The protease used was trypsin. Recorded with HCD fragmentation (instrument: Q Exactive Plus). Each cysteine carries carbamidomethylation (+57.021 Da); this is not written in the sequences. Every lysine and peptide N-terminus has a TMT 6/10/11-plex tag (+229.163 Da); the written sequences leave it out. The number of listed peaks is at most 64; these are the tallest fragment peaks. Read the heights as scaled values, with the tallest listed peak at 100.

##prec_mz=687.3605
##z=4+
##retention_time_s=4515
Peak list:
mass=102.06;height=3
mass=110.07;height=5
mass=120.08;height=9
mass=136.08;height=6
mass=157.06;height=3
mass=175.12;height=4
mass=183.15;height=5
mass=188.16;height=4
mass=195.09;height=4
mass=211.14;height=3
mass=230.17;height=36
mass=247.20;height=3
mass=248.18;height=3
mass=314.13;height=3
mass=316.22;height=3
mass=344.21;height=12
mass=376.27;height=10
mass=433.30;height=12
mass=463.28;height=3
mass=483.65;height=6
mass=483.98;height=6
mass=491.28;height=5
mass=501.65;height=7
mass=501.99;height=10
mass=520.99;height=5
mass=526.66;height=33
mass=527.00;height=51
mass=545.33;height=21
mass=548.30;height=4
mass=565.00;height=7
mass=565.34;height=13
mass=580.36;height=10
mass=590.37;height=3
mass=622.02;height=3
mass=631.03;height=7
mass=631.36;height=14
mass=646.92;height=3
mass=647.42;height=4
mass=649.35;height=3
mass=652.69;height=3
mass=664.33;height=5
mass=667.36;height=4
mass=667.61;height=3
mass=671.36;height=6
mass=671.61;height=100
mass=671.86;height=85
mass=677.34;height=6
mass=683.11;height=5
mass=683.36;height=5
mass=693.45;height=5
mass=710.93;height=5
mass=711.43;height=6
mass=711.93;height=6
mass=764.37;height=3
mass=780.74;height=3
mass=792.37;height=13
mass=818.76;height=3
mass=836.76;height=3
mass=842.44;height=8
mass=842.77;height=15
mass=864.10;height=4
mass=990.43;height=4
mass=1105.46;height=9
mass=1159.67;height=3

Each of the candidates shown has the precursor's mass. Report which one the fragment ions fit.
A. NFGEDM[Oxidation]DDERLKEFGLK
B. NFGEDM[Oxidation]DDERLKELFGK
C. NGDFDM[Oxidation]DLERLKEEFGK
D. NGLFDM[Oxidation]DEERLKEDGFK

Result: B, NFGEDM[Oxidation]DDERLKELFGK. Ion types: b and y; matched: 12 for A, 14 for B, 4 for C and 3 for D.

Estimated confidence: 99%
Peaks accounted for: y1+ (376.27); y2+ (433.30); y3+ (580.36); y4+ (693.45); y6++ (590.37); y7++ (646.92); y8+++ (483.65); y9+++ (526.66); y10+++ (565.00); b1+ (344.21); b2+ (491.28); b3+ (548.30); b4+ (677.34); b5+ (792.37); b7-CH4SO+ (990.43); b8-CH4SO+ (1105.46); a1+ (316.22); a2+ (463.28); a4+ (649.35); a5+ (764.37); precursor-CH4SO++++ (671.36); precursor-NH3++++ (683.11); immonium E (102.06); immonium F (120.08); whole tag (230.17); y8+++ isotope (483.98); y9+++ isotope (527.00); y10+++ isotope (565.34); y7++ isotope (647.42); precursor-NH3++++ isotope (683.36)